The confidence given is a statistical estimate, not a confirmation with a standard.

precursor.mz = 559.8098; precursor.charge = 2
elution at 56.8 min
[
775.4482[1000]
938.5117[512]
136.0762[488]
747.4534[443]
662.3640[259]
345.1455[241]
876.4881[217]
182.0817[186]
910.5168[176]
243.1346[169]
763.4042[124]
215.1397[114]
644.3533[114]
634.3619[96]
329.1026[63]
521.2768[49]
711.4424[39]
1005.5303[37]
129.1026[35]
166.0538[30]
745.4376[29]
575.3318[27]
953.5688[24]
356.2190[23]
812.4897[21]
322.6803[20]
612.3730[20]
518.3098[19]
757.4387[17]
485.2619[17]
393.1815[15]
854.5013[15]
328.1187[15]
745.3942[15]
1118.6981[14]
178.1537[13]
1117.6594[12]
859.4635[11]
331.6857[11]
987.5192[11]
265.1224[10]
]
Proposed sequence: LEIELKQVM[Oxidation] 99%
PTMs: oxidation on M9
Elemental formula: C49H87N11O16S
Matched intensity: 21%
Cleavages seen: 8 of 8
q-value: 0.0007
Peak annotations: {"876.4881": "y7", "243.1346": "b2", "763.4042": "y6", "215.1397": "a2", "634.3619": "y5", "521.2768": "y4", "1005.5303": "y8", "166.0538": "y1", "953.5688": "b8", "356.2190": "b3", "812.4897": "y7-CH4SO", "485.2619": "b4", "393.1815": "y3", "854.5013": "b7", "745.3942": "y6-H2O", "859.4635": "y7-NH3", "987.5192": "y8-H2O", "265.1224": "y2"}

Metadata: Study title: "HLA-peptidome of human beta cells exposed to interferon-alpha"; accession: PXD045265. The sample is from Homo sapiens. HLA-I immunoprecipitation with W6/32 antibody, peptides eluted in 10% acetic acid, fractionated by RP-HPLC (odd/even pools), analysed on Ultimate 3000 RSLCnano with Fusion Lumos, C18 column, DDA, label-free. The sample: strain: ECN90 beta-cell line; material: pancreatic beta cells; treatment: interferon-alpha; fraction: odd HPLC fractions pool. Was there a digestion step? No, the peptides were measured without protease treatment.